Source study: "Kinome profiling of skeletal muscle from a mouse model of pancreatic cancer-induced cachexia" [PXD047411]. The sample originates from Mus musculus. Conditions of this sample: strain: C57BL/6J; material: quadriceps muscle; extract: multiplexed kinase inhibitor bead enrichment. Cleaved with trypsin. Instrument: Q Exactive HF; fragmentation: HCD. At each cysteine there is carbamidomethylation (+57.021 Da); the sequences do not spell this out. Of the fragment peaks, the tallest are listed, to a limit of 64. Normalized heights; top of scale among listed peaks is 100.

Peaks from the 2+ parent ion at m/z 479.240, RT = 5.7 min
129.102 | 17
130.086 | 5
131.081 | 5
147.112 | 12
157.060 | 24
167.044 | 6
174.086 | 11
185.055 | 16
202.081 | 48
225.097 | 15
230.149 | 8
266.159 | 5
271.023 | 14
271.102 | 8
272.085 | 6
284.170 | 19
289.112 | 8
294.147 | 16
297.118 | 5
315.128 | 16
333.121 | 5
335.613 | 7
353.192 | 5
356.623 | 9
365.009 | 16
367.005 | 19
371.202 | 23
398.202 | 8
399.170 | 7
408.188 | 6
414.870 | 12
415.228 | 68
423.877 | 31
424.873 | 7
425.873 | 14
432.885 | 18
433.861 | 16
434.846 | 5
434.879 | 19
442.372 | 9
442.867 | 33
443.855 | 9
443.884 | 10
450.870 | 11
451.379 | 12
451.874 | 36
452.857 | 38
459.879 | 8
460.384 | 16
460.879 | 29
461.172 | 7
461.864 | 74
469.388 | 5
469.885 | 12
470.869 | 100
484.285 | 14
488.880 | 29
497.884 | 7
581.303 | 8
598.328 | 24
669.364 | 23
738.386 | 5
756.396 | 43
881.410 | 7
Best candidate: SNSANISHK (prob. 99%)
Molecular formula: C38H64N14O15
Monoisotopic mass: 956.4676 Da
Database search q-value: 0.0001
Protein match: Nebulin (Neb, A0A571BF58)
Protein's organism: Mus musculus
Peaks accounted for: 129.102 = y(1)-H2O | 130.086 = y(1)-NH3 | 147.112 = y(1) | 174.086 = a(2) | 185.055 = b(2)-NH3 | 202.081 = b(2) | 266.159 = y(2)-H2O | 271.102 = b(3)-H2O | 272.085 = b(3)-NH3 | 284.170 = y(2) | 289.112 = b(3) | 353.192 = y(3)-H2O | 371.202 = y(3) | 484.285 = y(4) | 581.303 = y(5)-NH3 | 598.328 = y(5) | 669.364 = y(6) | 738.386 = y(7)-H2O | 756.396 = y(7)